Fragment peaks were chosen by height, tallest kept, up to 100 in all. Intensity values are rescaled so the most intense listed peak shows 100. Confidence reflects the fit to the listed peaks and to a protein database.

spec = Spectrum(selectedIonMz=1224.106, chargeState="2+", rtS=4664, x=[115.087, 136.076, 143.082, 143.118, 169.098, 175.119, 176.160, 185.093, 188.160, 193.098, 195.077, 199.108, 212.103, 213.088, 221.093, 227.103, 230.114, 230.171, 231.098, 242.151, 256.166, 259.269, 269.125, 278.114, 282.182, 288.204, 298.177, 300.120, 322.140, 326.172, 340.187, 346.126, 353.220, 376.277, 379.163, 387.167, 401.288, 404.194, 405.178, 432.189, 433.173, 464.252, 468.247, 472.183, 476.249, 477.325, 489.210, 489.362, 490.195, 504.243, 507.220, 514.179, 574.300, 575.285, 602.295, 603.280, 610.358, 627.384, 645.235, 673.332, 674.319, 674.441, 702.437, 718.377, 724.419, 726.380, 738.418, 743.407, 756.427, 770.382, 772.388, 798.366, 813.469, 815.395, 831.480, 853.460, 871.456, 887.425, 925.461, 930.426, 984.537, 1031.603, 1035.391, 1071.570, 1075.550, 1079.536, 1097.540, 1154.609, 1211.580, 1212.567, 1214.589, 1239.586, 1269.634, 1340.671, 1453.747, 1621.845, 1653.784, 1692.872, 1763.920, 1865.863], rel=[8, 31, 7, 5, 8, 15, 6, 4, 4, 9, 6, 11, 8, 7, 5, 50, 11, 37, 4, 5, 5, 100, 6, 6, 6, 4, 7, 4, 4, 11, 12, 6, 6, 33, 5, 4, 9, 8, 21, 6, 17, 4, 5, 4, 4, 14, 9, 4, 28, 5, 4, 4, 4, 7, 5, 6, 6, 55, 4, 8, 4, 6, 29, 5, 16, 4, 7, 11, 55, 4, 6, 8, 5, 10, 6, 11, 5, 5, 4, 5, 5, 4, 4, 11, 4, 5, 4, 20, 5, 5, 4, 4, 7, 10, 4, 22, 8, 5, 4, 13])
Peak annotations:
  175.119 y(1)
  288.204 y(2)
  401.288 y(3)
  627.384 y(5)
  756.427 y(6)
  871.456 y(7)
  984.537 y(8)
  1071.570 y(9)
  230.114 b(2)
  507.220 b(5)
  610.358 y(5)-NH3
  738.418 y(6)-H2O
  1154.609 y(10)-CH4SO
  1269.634 y(11)-CH4SO
  1340.671 y(12)-CH4SO
  1621.845 y(15)-CH4SO
  1763.920 y(17)-CH4SO
  212.103 b(2)-H2O
  213.088 b(2)-NH3
  269.125 b(3)-H2O
  432.189 b(4)-H2O
  433.173 b(4)-NH3
  489.210 b(5)-H2O
  490.195 b(5)-NH3
  602.295 b(6)-H2O
  603.280 b(6)-NH3
  673.332 b(7)-H2O
  674.319 b(7)-NH3
  242.151 int(GIA)
  256.166 int(IAA)
  278.114 int(GYG)
  282.182 int(PAL)
  322.140 int(TGY)
  340.187 int(PEI)
  353.220 int(IAAP)
  379.163 int(TGYG)
  468.247 int(PALAD)
  136.076 imm Y
Assignment: QTGYGIAAPALADM[Oxidation]SLDEPEIIR
Confidence in the match: fairly confident
Lower-ranked matches: nothing close
Backbone bonds with an ion: 10 of 22
From protein: Stage IV sporulation protein A (spoIVA, P35149)
Position in protein: 362-384
Protein's organism: Bacillus subtilis
Precursor neutral mass: 2446.197 Da

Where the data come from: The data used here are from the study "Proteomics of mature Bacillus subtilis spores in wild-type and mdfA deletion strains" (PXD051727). The sample was taken from Bacillus subtilis PY79. Sample conditions: strain: PY79; material: mature spores; extract: high pH reversed-phase peptide fraction; fraction: 1. Digestion enzyme: trypsin. Run on Orbitrap Fusion.